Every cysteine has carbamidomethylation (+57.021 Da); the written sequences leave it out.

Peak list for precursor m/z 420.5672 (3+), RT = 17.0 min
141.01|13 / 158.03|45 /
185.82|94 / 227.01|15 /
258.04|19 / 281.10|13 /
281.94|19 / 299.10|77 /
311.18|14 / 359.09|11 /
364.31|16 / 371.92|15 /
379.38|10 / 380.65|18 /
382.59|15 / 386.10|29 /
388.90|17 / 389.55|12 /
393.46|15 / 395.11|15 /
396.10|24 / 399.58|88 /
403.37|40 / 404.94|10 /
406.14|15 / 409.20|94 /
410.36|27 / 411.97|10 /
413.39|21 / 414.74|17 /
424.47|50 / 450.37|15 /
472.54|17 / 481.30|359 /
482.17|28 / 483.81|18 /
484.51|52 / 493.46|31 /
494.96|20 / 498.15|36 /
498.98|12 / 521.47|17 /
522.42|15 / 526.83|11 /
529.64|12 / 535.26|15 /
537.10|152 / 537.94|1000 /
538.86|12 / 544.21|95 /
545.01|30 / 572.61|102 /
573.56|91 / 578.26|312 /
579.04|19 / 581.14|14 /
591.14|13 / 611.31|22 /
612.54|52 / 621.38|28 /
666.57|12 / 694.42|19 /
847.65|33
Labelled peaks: {"y9 2+": 537.94, "y8 2+": 481.30, "b3": 299.10, "y4": 484.51, "y7 2+": 424.47, "y7": 847.65, "y5": 621.38, "b4-NH3": 396.10, "b4": 413.39}
Best hit: NALNPEHPVIR 99%
Elemental formula: C55H90N18O16
Calculated monoisotopic mass: 1258.6782 Da
Mass error: +1.2 ppm
Share of listed intensity explained: 46%
Bond coverage: 5 of 10
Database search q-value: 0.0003
Protein's organism: Anaerotignum neopropionicum
Precursor neutral mass: 1258.680 Da

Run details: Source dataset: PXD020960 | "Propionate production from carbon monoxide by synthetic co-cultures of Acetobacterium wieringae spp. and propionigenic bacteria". Organisms in this study: Acetobacterium wieringae and Anaerotignum neopropionicum DSM 3847. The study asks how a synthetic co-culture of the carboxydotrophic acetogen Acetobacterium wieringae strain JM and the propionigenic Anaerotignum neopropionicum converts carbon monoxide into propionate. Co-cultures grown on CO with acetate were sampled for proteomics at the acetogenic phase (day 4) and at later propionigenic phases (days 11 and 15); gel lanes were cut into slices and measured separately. Experimental condition: strain: Acetobacterium wieringae strain JM + Anaerotignum neopropionicum DSM 3847; material: cell pellet; treatment: carbon monoxide with 20 mM acetate; medium: basal medium with 1 mM formate, 0.1 g/L yeast extract, 20 mM acetate, CO/N2/CO2 (50:30:20) headspace; time: day 4; extract: SDS lysate, in-gel trypsin digest; fraction: gel slice 1. Protease: trypsin. Instrument and fragmentation method: LTQ Orbitrap, CID. Fragments were measured at unit resolution, so match them within 0.5 m/z.